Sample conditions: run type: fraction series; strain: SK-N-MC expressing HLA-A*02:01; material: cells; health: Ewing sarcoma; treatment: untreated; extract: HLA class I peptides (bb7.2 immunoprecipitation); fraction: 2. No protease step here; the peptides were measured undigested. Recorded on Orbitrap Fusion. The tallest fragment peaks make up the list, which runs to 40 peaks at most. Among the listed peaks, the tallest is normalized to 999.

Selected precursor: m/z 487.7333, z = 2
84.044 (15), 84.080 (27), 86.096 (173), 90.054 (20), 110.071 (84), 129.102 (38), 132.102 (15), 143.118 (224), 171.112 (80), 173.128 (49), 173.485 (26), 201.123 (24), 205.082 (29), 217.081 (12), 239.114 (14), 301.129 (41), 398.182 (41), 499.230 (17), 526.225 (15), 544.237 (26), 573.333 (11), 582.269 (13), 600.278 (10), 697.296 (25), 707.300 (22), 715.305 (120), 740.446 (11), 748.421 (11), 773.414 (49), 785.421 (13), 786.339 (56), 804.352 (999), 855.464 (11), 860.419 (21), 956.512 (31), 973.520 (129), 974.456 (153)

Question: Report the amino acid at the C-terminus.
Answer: A, alanine.

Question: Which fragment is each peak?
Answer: y1 +A at 90.054, y2 +D at 205.082, y5 +HTT at 544.237, y6 +Y at 707.300, y7 +P at 804.352, b2 +GL at 171.112, y5-18 at 526.225, y7-18 at 786.339, a2 at 143.118, precursor at 974.456, int(TD) at 217.081, int(HT) at 239.114, int(YH) at 301.129, int(PYH) at 398.182, int(PYHT) at 499.230, int(PYHTT) at 600.278, int(PYHTTD) at 715.305, imm(L/I) at 86.096, imm(H) at 110.071

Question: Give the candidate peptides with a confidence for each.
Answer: GLPYHTTDA
Confidence in the match: very strong

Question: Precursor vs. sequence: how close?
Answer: Calculated m/z: 487.7325; error: +1.6 ppm.

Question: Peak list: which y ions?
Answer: y1, y2, y5, y6 and y7.

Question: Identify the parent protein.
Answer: RNA-binding protein 24 (RBM24, Q9BX46), residues 17 to 25; number of other genes with the same peptide: 1.

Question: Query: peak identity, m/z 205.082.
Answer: The peak at m/z 205.082 comes from y2, that is, the last 2 residues (DA), charge 1+.